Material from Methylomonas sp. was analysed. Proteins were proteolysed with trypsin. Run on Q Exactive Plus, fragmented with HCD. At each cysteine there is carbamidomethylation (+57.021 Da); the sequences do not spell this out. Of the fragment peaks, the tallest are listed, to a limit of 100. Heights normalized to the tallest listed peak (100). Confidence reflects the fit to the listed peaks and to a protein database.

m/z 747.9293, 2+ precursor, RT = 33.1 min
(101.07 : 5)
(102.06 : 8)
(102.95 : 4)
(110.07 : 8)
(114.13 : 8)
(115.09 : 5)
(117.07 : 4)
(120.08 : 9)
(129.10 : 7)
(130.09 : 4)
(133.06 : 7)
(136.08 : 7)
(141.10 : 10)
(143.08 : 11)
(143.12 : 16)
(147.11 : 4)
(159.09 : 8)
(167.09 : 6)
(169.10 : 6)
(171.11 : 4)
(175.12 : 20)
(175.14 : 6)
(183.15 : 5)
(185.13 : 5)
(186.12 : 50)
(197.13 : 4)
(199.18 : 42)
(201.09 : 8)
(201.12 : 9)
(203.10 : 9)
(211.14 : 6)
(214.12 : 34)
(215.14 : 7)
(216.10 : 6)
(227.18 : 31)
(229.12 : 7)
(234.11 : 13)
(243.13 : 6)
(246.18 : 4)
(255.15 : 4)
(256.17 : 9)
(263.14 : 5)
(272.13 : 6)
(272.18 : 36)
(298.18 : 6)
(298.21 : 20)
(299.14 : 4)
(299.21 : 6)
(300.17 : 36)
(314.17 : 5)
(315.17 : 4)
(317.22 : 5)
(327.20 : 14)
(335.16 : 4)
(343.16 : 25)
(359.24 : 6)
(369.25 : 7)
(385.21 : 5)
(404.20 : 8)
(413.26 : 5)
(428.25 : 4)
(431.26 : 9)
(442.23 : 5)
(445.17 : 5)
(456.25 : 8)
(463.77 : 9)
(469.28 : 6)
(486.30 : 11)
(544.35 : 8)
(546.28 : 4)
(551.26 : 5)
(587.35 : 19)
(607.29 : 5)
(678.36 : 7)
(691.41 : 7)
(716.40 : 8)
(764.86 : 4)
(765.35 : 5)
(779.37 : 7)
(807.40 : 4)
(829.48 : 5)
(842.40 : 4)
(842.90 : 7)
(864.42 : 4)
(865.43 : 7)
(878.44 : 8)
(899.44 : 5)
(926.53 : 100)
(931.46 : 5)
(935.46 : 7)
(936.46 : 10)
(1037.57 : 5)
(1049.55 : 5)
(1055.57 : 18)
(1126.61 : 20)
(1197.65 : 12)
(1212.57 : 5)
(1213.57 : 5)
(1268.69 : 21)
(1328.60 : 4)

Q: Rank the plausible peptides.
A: LIAAAEPLETPLTR [99%]

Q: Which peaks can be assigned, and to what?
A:
102.06  immonium E
175.12  y1
199.18  a2
214.12  internal AAA
227.18  b2
256.17  internal IAA
298.21  b3
327.20  internal IAAA
343.16  internal AAAE
369.25  b4
463.77  y8^2
469.28  y4-NH3
486.30  y4
587.35  y5
716.40  y6
829.48  y7
926.53  y8
1037.57  y9-H2O
1055.57  y9
1126.61  y10
1197.65  y11
1268.69  y12